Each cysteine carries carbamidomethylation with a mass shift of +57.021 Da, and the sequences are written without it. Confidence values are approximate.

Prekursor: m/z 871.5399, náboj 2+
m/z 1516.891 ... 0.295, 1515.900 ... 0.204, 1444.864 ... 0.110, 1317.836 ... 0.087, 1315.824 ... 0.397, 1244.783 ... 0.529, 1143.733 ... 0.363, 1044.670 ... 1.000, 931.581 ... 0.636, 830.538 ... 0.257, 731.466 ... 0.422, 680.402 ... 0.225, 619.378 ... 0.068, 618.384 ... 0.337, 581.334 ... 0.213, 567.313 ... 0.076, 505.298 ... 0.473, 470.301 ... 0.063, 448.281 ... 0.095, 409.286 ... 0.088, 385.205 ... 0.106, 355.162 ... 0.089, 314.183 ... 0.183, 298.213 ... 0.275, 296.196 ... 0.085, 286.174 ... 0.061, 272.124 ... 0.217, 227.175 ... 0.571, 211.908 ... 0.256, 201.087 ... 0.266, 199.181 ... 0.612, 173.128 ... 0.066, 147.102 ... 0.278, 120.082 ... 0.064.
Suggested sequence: LLAEATVLTVLLGTSLK (high, 99%)
Chemical formula: C80H144N18O24
Error: +3.0 ppm
Explained intensity: 84%
Bonds covered: 12 of 16
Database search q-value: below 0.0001
Source protein: Chaperonin, 33 kDa (BruAb1_0329, Q57F55)
Residues: 67-83
Neutral mass: 1741.065 Da
Residues whose order the peaks leave open: T14-K17
Peak assignments: 1044.67 (y10); 931.58 (y9); 199.18 (a2); 227.18 (b2); 1244.78 (y12); 505.30 (y5); 731.47 (y7); 1315.82 (y13); 1143.73 (y11); 618.38 (y6); 1516.89 (y15 M+1); 298.21 (b3); 201.09 (internal AE); 830.54 (y8); 680.40 (b7-H2O); 272.12 (internal AEA); 581.33 (b6-H2O); 1515.90 (y15); 1444.86 (y14); 385.21 (internal LAEA); 448.28 (y4)

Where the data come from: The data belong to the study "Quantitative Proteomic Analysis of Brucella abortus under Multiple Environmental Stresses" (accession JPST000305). The analysed material came from Brucella abortus. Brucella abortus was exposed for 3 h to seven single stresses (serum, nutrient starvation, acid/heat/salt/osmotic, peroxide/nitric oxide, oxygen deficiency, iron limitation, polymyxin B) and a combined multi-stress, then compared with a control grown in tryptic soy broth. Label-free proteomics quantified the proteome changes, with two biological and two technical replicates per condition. Recorded for this sample: strain: 104-M; material: cells. Proteolytic enzyme: trypsin. Instrument for these spectra: Q Exactive.